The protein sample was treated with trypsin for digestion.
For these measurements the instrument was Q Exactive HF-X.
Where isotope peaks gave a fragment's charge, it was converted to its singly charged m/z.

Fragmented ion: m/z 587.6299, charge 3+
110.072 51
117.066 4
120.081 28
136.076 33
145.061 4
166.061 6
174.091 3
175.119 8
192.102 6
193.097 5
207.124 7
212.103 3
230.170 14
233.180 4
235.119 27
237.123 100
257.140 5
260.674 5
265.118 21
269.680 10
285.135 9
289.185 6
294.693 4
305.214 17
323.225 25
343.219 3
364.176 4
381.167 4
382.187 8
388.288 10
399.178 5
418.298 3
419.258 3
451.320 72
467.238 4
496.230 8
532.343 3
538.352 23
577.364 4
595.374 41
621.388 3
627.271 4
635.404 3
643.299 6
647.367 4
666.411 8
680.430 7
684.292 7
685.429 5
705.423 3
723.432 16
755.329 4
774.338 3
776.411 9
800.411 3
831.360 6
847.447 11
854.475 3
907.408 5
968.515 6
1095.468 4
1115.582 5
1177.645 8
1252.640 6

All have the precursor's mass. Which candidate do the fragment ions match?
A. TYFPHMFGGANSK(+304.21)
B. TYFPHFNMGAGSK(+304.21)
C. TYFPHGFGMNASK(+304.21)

B, peptide TYFPHFNMGAGSK(+304.21). For the b and y ions, the match counts are 7 for A, 13 for B and 9 for C.

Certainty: 0.99
Ion assignments: H immonium 110.072; internal-GS-CO 117.066; F immonium 120.081; Y immonium 136.076; internal-GS 145.061; internal-PH-CO 207.124; internal-PH 235.119; a2 237.123; internal-HF-CO 257.140; y2-H2O 2+ 260.674; b2 265.118; y2 2+ 269.680; internal-HF 285.135; y3-H2O 2+ 289.185; tag ion 305.214; internal-FPH 382.187; internal-HFN 399.178; y1 451.320; internal-PHFN 496.230; y2 538.352; y3-H2O 577.364; y3 595.374; internal-PHFNM 627.271; y4 666.411; internal-PHFNMG 684.292; y5-H2O 705.423; y5 723.432; y6 854.475; b7 907.408; y7 968.515; b9 1095.468; y8 1115.582; y9 1252.640